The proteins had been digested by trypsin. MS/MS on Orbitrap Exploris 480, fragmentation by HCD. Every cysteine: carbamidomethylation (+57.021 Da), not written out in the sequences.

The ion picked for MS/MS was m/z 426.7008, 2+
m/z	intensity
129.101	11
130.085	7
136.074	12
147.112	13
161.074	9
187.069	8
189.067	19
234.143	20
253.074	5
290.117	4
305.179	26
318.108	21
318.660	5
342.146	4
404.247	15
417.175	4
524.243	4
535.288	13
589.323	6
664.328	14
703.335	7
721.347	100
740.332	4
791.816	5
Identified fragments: 129.101 = y1-H2O, 130.085 = y1-NH3, 147.112 = y1, 161.074 = a2, 187.069 = int(GE), 189.067 = b2, 234.143 = y2, 290.117 = a3, 305.179 = y3, 318.108 = b3, 404.247 = y4, 417.175 = int(GEMV), 535.288 = y5, 664.328 = y6, 703.335 = y7-H2O, 721.347 = y7
Best hit: MGEMVASK 99%
Molecular formula: C34H61N9O12S2 | Precursor error: -1.2 ppm | Explained intensity: 87% | Bond coverage: 7 of 7 | Order not fixed by the main ion series: none